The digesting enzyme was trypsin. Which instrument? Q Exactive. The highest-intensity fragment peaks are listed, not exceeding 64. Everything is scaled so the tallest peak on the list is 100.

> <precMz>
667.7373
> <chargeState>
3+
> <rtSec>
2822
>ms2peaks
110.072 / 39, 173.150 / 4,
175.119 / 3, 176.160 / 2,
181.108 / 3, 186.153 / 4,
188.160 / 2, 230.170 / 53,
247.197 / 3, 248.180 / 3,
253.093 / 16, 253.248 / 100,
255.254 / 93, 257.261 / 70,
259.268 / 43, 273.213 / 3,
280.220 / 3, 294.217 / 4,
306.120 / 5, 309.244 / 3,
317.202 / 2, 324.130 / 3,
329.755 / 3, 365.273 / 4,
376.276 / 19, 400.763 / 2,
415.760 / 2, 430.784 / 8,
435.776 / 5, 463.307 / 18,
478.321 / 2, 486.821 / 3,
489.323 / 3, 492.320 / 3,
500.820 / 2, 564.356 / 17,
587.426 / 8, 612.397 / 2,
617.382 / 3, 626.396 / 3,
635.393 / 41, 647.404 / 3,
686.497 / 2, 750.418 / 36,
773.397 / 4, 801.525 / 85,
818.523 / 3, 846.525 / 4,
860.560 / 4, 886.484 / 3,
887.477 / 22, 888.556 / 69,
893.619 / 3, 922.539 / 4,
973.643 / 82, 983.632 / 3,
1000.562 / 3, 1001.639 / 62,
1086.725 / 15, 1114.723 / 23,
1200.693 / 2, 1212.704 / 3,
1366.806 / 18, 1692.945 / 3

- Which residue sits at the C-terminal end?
  It is lysine (K).

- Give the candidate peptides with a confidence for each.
  (tmt)-K(tmt)VDSLIHDATSK(tmt) (confidence 99%)

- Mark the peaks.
  y1 +K(tmt)	376.276
y2 +S	463.307
y3 +T	564.356
y4 +A	635.393
y5 +D	750.418
y6 +H	887.477
y7 +I	1000.562
b1 +(tmt)-K(tmt)	587.426
b1 2+	294.217
b2 +V	686.497
b3 +D	801.525
b4 +S	888.556
b5 +L	1001.639
b6 +I	1114.723
b7 2+ +H	626.396
b8 +D	1366.806
y4-H2O	617.382
b4-H2O 2+	435.776
b5-H2O	983.632
b5-H2O 2+	492.320
a4	860.560
a5	973.643
a6	1086.725
internal-HD	253.093
internal-HDA	324.130
imm. H	110.072
tag ion	230.170

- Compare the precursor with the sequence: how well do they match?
  The m/z calculates to 667.7364, so the error is +1.3 ppm.

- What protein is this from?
  Succinate-semialdehyde dehydrogenase (KIW84_010327, A0A9D4YJN2, Pisum sativum), residues 428 to 439.

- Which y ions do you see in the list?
  y1, y2, y3, y4, y5, y6 and y7.

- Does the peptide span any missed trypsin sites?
  Total missed: 1 (after K1).